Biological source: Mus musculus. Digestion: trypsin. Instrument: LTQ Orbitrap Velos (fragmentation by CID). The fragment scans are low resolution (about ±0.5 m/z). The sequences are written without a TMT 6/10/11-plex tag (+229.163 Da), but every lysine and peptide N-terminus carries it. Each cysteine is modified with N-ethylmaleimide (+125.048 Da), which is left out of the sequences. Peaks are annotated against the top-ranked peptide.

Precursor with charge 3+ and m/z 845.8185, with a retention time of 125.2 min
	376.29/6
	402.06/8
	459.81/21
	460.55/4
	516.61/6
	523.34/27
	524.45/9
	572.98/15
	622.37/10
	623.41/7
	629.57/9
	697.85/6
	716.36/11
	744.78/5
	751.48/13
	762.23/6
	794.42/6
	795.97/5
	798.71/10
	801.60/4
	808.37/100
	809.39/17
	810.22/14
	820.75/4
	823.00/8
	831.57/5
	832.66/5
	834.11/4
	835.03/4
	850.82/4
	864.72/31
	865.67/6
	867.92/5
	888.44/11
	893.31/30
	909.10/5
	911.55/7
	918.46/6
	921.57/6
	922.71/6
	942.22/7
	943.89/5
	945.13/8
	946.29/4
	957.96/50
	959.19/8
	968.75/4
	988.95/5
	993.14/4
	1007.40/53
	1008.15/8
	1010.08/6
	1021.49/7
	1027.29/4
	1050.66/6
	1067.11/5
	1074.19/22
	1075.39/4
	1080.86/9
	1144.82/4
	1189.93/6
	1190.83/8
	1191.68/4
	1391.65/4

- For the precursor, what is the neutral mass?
  Neutral mass = 3 × (m/z − 1.00728) = 2534.434 Da.

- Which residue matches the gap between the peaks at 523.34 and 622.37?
  The gap amounts to 99.03; the matching residue is valine (V) at residue mass 99.07.

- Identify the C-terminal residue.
  K = lysine.

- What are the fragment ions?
  376.29 y1, 523.34 y2, 622.37 y3, 751.48 y4, 808.37 y5, 921.57 y6, 1050.66 y7, 1391.65 y9, 918.46 b4, 459.81 b4²⁺, 1144.82 b6, 572.98 b6²⁺, 629.57 b7²⁺, 864.72 b10²⁺, 893.31 b11²⁺, 957.96 b12²⁺, 1007.40 b13²⁺, 1080.86 b14²⁺, 524.45 y2 iso1

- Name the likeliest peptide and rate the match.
  TKDDIIICEIGEVFK
Assignment confidence: 99%
Could also be: n/a